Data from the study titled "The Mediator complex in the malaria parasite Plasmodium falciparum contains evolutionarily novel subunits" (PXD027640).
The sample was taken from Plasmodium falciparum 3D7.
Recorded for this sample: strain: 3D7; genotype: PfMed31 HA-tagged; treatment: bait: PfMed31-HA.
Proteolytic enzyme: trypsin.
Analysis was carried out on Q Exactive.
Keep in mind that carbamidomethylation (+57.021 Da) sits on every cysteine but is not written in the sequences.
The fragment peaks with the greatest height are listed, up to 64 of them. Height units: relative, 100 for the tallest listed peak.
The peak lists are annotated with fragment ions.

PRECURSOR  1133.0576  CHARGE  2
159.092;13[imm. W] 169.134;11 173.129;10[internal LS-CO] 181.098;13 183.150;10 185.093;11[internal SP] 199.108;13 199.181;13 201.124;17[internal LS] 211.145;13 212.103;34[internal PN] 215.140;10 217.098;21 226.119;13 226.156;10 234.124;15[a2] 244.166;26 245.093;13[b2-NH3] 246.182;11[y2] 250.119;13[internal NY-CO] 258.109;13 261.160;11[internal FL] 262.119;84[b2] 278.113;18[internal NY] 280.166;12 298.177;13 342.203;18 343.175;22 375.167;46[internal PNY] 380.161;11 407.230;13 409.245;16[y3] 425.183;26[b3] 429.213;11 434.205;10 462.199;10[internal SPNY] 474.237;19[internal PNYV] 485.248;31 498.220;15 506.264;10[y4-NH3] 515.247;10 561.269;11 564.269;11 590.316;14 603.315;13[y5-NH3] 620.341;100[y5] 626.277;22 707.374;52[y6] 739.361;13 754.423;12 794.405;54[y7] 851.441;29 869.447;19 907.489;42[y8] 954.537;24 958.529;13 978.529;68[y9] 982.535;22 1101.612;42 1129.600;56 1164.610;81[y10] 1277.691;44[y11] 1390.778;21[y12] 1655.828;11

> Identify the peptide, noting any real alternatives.
FNYSSEFLLWALSSPNYVK [0.90]

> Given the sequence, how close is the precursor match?
Theoretical m/z 1133.0650; mass error -6.5 ppm.

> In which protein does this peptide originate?
Glycylpeptide N-tetradecanoyltransferase (NMT, Q8ILW6), residues 105 to 123.